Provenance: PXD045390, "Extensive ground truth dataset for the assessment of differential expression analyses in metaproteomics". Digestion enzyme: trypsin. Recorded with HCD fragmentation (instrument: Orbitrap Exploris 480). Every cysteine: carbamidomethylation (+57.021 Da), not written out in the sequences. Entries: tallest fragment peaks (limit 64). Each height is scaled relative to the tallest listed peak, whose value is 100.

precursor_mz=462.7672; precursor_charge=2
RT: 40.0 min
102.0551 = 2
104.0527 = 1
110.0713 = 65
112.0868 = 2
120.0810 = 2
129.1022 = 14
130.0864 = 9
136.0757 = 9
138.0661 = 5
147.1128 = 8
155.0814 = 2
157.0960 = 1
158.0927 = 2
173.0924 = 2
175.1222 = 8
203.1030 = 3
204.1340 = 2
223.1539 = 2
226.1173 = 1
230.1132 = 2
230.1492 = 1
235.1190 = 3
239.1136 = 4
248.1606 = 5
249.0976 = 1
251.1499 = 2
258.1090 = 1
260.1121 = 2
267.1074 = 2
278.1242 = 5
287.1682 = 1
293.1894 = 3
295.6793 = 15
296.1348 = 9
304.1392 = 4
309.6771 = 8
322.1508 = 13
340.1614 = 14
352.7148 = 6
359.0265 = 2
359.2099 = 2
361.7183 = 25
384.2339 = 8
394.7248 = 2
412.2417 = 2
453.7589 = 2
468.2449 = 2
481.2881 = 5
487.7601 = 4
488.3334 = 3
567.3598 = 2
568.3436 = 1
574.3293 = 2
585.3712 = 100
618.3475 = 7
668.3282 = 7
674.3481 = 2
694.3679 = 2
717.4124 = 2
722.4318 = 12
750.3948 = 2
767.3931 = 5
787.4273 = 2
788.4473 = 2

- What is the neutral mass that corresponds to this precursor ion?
  Multiplying (m/z − 1.00728) by 2 gives a neutral mass of 923.520 Da.

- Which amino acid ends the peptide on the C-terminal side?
  The residue is arginine (R).

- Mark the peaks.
  - y1, 175.1222
- y5, 585.3712
- y5++, 293.1894
- y6, 722.4318
- y6++, 361.7183
- y7++, 412.2417
- b2, 203.1030
- b3, 340.1614
- y1-NH3, 158.0927
- y5-H2O, 567.3598
- y5-NH3, 568.3436
- y6-H2O++, 352.7148
- b3-H2O, 322.1508
- prec-H2O++, 453.7589
- internal HP, 235.1190
- internal TH, 239.1136
- Imm-H, 110.0713
- Imm-R-NH3, 112.0868

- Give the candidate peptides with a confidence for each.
  TTHPSLLR
Estimated confidence: 90%

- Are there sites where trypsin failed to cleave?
  It has none.

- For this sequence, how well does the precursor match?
  The deviation from the calculated m/z of 462.7667 is +1.1 ppm.

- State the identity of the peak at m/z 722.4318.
  The m/z 722.4318 peak is y6, meaning the last 6 residues (HPSLLR), charge 1+.